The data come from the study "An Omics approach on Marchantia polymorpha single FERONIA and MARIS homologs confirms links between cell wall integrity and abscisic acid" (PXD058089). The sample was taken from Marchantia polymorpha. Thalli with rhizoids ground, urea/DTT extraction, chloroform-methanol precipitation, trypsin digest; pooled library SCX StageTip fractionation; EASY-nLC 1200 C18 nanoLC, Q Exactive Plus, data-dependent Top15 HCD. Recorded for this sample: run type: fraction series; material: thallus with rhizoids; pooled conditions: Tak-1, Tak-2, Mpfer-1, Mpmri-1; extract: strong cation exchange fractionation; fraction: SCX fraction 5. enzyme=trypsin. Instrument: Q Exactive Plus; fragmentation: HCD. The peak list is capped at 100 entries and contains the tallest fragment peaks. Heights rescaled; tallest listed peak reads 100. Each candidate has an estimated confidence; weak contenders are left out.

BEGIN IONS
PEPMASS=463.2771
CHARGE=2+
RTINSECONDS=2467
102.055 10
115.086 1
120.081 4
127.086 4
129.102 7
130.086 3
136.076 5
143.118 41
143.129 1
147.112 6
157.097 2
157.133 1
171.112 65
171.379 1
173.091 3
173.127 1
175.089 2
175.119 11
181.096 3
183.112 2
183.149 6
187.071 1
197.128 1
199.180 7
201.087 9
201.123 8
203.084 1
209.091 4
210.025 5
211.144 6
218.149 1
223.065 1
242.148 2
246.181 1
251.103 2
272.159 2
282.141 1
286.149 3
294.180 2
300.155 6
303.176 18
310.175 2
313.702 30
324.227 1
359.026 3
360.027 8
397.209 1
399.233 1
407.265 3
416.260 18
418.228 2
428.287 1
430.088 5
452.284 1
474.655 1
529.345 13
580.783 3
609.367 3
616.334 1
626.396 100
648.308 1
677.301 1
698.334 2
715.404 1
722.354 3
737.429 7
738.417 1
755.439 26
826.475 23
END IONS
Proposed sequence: VAEPLIQR
Confidence in the match: confident
Modified residues: none | Error: +0.4 ppm | Matched intensity: 78% | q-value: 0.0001 | Measured neutral mass: 924.540 Da | Residues the ladder does not order: none
Interpreted peaks: imm(E) = 102.055, a2 = 143.118, b2 = 171.112, int(AE-CO) = 173.091, y1 = 175.119, int(PL-CO) = 183.149, int(AE) = 201.087, int(PL) = 211.144, int(IQ) = 242.148, a3 = 272.159, b3-H2O = 282.141, y2-NH3 = 286.149, b3 = 300.155, y2 = 303.176, y5(2+) = 313.702, int(PLI) = 324.227, b4 = 397.209, y3-NH3 = 399.233, y3 = 416.260, int(PLIQ) = 452.284, y4 = 529.345, y5-NH3 = 609.367, y5 = 626.396, y6-H2O = 737.429, y6-NH3 = 738.417, y6 = 755.439, y7 = 826.475